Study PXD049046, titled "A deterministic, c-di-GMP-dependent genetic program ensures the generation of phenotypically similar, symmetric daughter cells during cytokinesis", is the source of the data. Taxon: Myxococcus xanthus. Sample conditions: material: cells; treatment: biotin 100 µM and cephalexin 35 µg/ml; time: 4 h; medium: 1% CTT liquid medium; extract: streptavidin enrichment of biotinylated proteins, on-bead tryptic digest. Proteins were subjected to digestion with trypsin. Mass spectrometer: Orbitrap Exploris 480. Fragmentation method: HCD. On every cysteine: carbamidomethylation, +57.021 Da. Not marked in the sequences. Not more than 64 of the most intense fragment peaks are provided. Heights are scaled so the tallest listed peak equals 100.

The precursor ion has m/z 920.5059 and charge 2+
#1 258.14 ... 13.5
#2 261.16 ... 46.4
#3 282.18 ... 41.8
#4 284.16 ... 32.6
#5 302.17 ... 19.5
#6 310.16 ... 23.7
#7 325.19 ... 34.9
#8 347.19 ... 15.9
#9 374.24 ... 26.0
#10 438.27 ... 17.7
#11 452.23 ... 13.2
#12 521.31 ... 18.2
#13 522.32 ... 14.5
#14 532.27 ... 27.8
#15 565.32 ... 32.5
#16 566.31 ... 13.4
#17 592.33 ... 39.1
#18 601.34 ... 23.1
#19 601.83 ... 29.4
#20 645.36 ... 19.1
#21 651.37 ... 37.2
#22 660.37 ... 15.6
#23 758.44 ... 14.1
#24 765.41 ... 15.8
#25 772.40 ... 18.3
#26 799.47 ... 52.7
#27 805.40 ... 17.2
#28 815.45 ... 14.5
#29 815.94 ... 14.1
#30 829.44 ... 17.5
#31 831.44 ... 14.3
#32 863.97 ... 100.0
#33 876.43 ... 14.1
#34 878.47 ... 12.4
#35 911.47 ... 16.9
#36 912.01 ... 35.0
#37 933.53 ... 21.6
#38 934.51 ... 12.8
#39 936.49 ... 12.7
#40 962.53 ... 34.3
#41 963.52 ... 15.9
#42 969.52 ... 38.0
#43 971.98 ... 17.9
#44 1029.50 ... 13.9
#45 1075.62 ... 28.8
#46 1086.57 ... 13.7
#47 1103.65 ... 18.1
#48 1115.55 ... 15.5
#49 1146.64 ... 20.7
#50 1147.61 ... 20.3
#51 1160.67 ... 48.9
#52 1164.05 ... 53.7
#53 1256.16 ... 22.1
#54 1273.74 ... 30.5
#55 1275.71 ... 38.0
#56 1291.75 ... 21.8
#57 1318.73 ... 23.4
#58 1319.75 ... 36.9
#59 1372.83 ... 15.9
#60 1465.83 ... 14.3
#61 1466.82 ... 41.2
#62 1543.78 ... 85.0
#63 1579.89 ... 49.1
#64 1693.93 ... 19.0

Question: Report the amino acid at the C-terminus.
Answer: Lysine, i.e. K.

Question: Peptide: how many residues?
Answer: Peptide length = 15 residues.

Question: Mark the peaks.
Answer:
ion	m/z
y2-H2O	258.14
y3	347.19
y5	532.27
b3	565.32
y6	645.36
y7	758.44
b5	765.41
y13++	815.45
y14++	863.97
b6	878.47
y9	962.53
y10	1075.62
y11	1146.64
y12	1275.71
b14	1693.93

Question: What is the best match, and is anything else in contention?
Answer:
  LPK[Biotin]EALGFILGQAEK (fairly confident, 90%)

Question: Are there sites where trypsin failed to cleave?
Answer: No.

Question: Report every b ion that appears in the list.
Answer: b3, b5, b6 and b14.